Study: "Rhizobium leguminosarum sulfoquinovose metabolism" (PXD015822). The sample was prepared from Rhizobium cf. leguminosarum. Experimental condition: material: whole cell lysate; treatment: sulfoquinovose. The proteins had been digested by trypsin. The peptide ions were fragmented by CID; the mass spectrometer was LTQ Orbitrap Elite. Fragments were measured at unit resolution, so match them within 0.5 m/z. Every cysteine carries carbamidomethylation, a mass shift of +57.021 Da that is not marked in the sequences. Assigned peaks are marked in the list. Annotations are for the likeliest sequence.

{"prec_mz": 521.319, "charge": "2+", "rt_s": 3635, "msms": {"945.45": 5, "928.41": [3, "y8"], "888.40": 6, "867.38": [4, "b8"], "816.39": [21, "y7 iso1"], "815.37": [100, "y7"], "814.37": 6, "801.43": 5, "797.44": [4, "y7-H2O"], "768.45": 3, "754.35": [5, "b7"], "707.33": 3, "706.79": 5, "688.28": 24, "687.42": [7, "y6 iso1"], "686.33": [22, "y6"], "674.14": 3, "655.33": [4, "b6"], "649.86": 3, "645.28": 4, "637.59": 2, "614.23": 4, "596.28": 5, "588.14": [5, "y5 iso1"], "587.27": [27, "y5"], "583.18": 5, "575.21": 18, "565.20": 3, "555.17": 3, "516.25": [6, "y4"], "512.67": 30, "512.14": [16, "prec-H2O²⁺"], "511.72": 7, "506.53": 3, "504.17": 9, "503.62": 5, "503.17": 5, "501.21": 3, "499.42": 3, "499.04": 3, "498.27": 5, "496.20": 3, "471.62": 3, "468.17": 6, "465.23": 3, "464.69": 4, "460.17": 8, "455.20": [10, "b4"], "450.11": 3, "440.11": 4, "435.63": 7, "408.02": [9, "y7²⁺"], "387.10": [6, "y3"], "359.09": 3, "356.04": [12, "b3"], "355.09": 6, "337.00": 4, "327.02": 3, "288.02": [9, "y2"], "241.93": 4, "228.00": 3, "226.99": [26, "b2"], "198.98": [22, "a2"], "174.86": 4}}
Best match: IIEVAEVIR
Conf.: very high
Modifications: none
Elemental formula: C47H84N12O14
Calculated mass: 1040.6230 Da
Explained intensity: 56%